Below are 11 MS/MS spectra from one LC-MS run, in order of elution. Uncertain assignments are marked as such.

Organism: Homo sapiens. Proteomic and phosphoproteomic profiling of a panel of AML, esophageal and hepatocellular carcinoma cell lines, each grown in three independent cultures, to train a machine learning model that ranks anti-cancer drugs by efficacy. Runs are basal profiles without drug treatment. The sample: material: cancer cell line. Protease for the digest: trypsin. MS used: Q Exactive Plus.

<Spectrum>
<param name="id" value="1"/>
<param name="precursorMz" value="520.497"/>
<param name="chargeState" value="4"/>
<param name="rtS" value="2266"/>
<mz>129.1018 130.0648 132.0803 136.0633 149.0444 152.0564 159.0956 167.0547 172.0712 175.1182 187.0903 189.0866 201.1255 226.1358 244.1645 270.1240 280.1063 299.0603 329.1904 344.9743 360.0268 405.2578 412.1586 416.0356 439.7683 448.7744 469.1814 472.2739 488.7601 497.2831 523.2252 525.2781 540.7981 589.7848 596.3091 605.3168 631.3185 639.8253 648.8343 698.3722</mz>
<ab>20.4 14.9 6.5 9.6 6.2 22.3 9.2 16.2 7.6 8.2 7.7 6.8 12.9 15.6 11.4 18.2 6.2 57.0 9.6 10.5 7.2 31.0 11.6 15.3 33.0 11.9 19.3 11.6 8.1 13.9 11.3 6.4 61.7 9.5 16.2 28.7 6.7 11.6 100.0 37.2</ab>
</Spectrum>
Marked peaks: 172.07: int(NG), 175.12: y1, 329.19: y3, 405.26: y7++, 412.16: b3-H2O, 439.77: y8-H3PO4++, 469.18: b4-H2O, 488.76: y8++, 497.28: y9-H3PO4++, 540.80: y10-H3PO4++, 589.78: y10++, 605.32: y11-H3PO4++, 648.83: y12-H3PO4++, 698.37: y13-H3PO4++
First choice: EWNGVVSESDS(+79.97)PVKRPGR - near certain, 99%
Protein's organism: Homo sapiens
Stretches of unproven order: E1-E8, S9-D10, P12-R15, P16-G17

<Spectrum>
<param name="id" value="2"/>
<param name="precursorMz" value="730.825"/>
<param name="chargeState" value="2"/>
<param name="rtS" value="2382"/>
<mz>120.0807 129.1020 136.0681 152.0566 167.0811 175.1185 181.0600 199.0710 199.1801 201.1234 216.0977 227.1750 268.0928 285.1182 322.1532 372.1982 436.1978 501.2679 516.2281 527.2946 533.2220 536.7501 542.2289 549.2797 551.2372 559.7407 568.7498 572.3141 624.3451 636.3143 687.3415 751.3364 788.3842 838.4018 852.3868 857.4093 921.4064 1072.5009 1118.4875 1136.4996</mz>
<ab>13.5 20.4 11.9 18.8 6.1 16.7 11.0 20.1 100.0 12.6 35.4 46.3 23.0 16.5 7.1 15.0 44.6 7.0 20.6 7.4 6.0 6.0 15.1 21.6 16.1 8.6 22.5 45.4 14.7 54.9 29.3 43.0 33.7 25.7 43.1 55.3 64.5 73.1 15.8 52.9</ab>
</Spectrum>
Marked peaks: 175.12: y1, 199.18: a2, 201.12: int(LS), 216.10: int(SQ), 227.18: b2, 322.15: y2, 372.20: y3-CH4SO, 436.20: y3, 549.28: y4, 568.75: y10-H3PO4++, 572.31: y5-CH4SO, 636.31: y5, 687.34: y6-CH4SO, 751.34: y6, 788.38: y7-CH4SO, 852.39: y7, 921.41: y8-H3PO4, 1136.50: y10-H3PO4
First choice: ILSQS(+79.97)TDSLNM(+15.99)R - very likely, 95%
Protein's organism: Homo sapiens
Stretches of unproven order: S3-S5

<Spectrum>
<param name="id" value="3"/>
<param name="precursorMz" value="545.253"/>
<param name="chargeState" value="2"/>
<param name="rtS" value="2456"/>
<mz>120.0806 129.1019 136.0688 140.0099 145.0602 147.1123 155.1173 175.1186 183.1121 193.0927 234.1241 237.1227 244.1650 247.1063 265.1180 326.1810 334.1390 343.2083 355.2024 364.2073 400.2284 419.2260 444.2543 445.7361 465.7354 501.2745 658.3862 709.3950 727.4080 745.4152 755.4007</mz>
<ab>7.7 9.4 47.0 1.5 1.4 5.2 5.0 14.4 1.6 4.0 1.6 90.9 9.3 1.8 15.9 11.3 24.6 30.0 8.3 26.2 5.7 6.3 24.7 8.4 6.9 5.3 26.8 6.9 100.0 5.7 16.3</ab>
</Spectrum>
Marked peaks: 175.12: y1, 237.12: a2, 247.11: b2-H2O, 265.12: b2, 326.18: y3-NH3, 334.14: b3-H3PO4, 343.21: y3, 364.21: y7-H3PO4++, 444.25: y4, 445.74: y8-H3PO4++, 658.39: y6, 727.41: y7-H3PO4
First choice: TYS(+79.97)LTTPAR - near certain, 99%
Protein's organism: Homo sapiens
Stretches of unproven order: T1-Y2, L4-T5, P7-A8

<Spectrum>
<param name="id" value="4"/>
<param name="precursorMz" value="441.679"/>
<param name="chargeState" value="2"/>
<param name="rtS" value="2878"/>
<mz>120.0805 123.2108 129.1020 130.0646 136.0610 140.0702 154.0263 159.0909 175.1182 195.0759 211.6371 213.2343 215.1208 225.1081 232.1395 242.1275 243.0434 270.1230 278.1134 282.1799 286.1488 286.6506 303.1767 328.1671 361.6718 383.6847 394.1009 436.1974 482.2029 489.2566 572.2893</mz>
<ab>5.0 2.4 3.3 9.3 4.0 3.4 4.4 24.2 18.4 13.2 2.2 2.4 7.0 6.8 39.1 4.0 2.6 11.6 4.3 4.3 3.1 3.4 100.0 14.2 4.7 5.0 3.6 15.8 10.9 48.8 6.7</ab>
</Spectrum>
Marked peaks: 159.09: imm W, 175.12: y1, 195.08: b2-H2O, 232.14: y2, 286.15: y3-NH3, 286.65: y5-H3PO4++, 303.18: y3, 394.10: b3, 482.20: b4-H3PO4, 489.26: y4, 572.29: y5-H3PO4
First choice: (-17.03)-QTT(+79.97)WAGR - likely, 65%; else (-17.03)-QT(+79.97)TWAGR - long shot, 35%
The fragments leave the site open.
Protein's organism: Homo sapiens

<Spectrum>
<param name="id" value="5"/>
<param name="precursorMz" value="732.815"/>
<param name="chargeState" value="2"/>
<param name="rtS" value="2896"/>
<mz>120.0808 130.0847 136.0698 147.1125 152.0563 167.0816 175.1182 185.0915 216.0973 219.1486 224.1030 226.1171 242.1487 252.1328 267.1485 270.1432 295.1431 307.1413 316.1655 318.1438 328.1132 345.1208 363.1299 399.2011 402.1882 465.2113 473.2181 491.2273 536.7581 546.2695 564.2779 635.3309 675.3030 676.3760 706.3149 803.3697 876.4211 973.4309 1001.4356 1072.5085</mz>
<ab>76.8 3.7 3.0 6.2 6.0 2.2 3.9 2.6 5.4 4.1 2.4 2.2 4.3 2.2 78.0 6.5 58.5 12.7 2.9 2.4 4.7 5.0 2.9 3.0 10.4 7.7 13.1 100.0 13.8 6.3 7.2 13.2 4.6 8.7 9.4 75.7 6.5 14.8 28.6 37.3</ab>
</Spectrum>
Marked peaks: 120.08: imm F, 130.08: y1-NH3, 147.11: y1, 167.08: int(PS-H2O), 185.09: int(PS), 216.10: int(SQ), 226.12: int(QP), 267.15: a2, 295.14: b2, 307.14: y2, 345.12: int(PSC(+57.02)), 402.19: y7++, 473.22: y4-H2O, 491.23: y4, 536.76: y10-H3PO4++, 564.28: b5-H3PO4, 706.31: y6, 803.37: y7, 876.42: b8-H3PO4, 973.43: y9-H3PO4, 1072.51: y10-H3PO4
First choice: FFVS(+79.97)TPSQPSC(+57.02)K - very likely, 90%; else FFVST(+79.97)PSQPSC(+57.02)K - long shot, 5%
The fragments leave the site open.
Protein's organism: Homo sapiens
Stretches of unproven order: V3-T5, S7-Q8, P9-S10

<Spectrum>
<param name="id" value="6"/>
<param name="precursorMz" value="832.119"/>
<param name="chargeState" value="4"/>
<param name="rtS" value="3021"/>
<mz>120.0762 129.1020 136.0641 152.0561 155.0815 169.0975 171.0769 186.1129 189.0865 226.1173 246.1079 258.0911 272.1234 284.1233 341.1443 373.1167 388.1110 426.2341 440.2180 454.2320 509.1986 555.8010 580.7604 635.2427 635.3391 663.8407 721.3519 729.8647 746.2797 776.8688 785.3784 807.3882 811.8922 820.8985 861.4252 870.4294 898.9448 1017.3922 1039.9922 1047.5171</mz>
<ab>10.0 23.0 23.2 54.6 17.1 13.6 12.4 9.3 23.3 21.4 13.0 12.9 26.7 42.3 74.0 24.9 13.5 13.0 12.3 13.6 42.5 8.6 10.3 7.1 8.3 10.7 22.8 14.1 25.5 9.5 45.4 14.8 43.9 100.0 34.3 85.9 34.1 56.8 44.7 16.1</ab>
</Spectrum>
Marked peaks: 155.08: int(GP), 169.10: int(PA), 189.09: y2-H3PO4, 226.12: int(GPA), 246.11: int(STG), 258.09: int(PC(+57.02)), 284.12: int(PAD), 341.14: int(GPAD), 373.12: int(PC(+57.02)D), 388.11: y3, 555.80: b10++, 635.34: b5, 663.84: b12++, 721.35: b13++, 776.87: b14-NH3++, 785.38: b14++, 811.89: b15-H2O++, 820.90: b15++, 861.43: b16-H2O++, 870.43: b16++, 898.94: b17++
First choice: KYTELPHGAISEDQAVGPADIPC(+57.02)DSTGQTST(+79.97) - toss-up, 55%; else KYTELPHGAISEDQAVGPADIPC(+57.02)DSTGQTS(+79.97)T - long shot, 20%; else KYTELPHGAISEDQAVGPADIPC(+57.02)DSTGQT(+79.97)ST - long shot, 10%; else another sequence or form - long shot, 15%
The fragments leave the site open.
Protein's organism: Homo sapiens

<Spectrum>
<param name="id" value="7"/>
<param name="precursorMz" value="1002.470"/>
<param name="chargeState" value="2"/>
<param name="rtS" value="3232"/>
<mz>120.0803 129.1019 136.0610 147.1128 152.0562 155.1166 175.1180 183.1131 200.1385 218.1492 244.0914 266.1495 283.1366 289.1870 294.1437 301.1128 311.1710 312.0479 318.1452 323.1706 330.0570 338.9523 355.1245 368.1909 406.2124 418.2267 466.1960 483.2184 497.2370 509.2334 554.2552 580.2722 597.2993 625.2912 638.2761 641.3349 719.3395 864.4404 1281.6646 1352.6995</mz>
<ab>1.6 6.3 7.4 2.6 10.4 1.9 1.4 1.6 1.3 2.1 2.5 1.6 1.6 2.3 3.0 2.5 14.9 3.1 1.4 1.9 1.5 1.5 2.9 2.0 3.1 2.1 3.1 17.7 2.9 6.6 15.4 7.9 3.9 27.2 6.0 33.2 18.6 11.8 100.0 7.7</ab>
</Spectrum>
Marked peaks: 129.10: y1-H2O, 147.11: y1, 183.11: b2-H3PO4, 200.14: y2-H2O, 218.15: y2, 244.09: int(GDA), 266.15: int(APP), 283.14: int(PQG), 289.19: y3, 301.11: int(QGD), 311.17: b3-H3PO4, 323.17: int(PPQ), 368.19: b4-H3PO4, 418.23: y4, 483.22: b5-H3PO4, 509.23: int(PPQGE), 554.26: b6-H3PO4, 625.29: b7-H3PO4, 638.28: int(PPQGEE), 641.33: y12++, 1281.66: y12, 1352.70: y13
First choice: S(+79.97)LQGDAAPPQGEELIEAAK - near certain, 99%
Protein's organism: Homo sapiens
Stretches of unproven order: S1-A6, P8-I15

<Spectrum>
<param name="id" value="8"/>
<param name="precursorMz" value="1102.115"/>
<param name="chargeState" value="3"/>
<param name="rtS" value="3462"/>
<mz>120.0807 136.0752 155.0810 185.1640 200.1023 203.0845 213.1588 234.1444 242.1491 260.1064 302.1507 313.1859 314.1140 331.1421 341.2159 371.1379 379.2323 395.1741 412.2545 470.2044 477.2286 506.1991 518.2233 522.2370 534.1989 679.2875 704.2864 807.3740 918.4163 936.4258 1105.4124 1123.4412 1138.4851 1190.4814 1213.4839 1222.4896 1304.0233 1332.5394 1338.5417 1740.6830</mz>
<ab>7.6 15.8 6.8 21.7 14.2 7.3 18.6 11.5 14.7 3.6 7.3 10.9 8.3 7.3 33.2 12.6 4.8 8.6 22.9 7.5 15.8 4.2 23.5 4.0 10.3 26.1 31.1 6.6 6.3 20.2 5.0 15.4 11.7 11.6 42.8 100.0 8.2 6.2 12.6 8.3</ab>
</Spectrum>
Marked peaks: 120.08: imm F, 136.08: imm Y, 185.16: a2, 200.10: int(QA), 203.08: int(AM), 213.16: b2, 234.14: y2, 242.15: int(LQ), 260.11: int(AMG), 313.19: int(LQA), 331.14: y6-H2O++, 341.22: b3, 412.25: b4, 477.23: y4, 518.22: int(PTGFD), 679.29: y6, 807.37: y7, 918.42: y8-H2O, 936.43: y8, 1123.44: y20-H3PO4++, 1138.49: y10, 1222.49: y22-H3PO4++, 1304.02: y23-H3PO4++, 1332.54: y24-H3PO4++, 1338.54: y12-H3PO4, 1740.68: y15-H3PO4
First choice: VLQAMGYPTGFDADIEC(+57.02)MS(+79.97)SDEKSDNESK - very likely, 95%
Protein's organism: Homo sapiens
Stretches of unproven order: V1-L2, M5-S19, S20-D21, S24-D25, N26-E27, S28-K29

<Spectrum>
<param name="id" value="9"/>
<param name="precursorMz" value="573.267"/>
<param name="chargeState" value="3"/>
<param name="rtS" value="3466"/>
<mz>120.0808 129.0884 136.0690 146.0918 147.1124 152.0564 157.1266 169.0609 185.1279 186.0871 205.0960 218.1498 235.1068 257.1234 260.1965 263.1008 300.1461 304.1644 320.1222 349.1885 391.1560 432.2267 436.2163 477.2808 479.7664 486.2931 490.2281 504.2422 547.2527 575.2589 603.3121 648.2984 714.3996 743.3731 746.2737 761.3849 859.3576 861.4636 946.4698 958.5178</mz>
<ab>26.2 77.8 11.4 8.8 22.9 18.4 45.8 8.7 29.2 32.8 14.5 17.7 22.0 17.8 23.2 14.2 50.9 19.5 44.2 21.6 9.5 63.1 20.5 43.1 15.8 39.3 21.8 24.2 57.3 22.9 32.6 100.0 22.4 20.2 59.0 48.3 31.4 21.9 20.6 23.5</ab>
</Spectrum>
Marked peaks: 120.08: imm F, 147.11: y1, 185.13: b2, 186.09: int(GQ), 205.10: int(FG), 218.15: y2, 235.11: int(DF-CO), 257.12: int(AGQ), 263.10: int(DF), 304.16: int(FGV), 320.12: int(DFG), 349.19: y3, 432.23: y4-H3PO4, 504.24: b5, 547.25: y5-H3PO4, 603.31: b6, 648.30: y6-H3PO4, 746.27: y6, 761.38: y7-H3PO4, 859.36: y7, 946.47: y9-H3PO4
First choice: LADFGVAGQLTDT(+79.97)MAK - near certain, 99%
Stretches of unproven order: L1-A2, D3-G5, A7-Q9, T11-T13

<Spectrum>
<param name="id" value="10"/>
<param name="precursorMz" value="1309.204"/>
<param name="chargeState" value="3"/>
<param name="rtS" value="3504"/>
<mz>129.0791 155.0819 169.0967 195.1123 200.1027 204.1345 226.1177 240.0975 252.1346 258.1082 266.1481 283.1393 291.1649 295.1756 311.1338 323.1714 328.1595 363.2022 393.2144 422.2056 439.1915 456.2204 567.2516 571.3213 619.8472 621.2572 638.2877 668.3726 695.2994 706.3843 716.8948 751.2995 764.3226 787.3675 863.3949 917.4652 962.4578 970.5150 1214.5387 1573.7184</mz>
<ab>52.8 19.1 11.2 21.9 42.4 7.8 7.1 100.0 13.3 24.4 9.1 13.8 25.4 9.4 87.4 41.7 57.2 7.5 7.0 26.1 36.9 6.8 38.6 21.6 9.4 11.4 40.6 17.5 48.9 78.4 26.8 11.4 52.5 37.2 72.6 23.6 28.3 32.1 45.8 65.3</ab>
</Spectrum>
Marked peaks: 200.10: int(QA), 204.13: y2, 240.10: b2-H2O, 258.11: b2, 291.16: y3, 311.13: b3-H2O, 328.16: int(QAQ), 422.21: y4, 439.19: b4-H2O, 456.22: int(QAQQ), 567.25: b5-H2O, 621.26: y6-NH3, 638.29: y6, 695.30: y7, 764.32: y8-H3PO4, 863.39: y9-H3PO4, 962.46: y10-H3PO4
First choice: EQAQQAGLDDEVPHGQESDLFS(+79.97)ETSSVVS(+79.97)GSEMSGK - long shot, 20%; else EQAQQAGLDDEVPHGQESDLFS(+79.97)ETSSVVSGS(+79.97)EMSGK - long shot, 15%; else EQAQQAGLDDEVPHGQESDLFSET(+79.97)SSVVS(+79.97)GSEMSGK - long shot, 10%; else EQAQQAGLDDEVPHGQESDLFSET(+79.97)SSVVSGS(+79.97)EMSGK - long shot, 10%; else another sequence or form - toss-up, 45%
The fragments leave the site open.

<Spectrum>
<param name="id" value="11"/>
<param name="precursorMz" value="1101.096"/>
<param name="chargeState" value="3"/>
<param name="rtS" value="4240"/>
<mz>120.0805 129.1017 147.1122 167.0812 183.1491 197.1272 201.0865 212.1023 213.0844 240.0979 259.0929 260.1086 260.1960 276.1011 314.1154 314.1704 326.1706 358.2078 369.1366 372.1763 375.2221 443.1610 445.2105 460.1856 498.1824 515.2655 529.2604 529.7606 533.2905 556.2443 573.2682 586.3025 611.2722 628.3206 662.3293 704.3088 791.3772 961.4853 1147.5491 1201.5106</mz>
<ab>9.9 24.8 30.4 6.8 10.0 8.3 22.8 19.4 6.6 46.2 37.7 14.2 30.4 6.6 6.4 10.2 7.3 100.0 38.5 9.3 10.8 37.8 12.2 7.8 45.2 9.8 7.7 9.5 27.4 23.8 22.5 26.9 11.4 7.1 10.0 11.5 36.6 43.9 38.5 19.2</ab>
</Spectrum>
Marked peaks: 120.08: imm F, 129.10: y1-H2O, 147.11: y1, 197.13: int(PV), 201.09: int(AE), 259.09: int(EE), 260.11: b2, 260.20: y2, 314.12: b3-NH3, 314.17: int(AEL), 372.18: int(LEE), 375.22: y3, 443.16: b4-NH3, 445.21: int(MAEL), 460.19: b4, 533.29: y5, 556.24: b5-NH3, 573.27: b5, 662.33: y6, 704.31: b6, 791.38: y7, 961.49: y9, 1147.55: y11
First choice: QMAELMPVGDNNFS(+79.97)DS(+79.97)EEGEGLEESADIK - very likely, 90%
Protein's organism: Homo sapiens
Stretches of unproven order: Q1-M2, A3-E4, P7-E18, G19-E20, G21-L22, S25-A26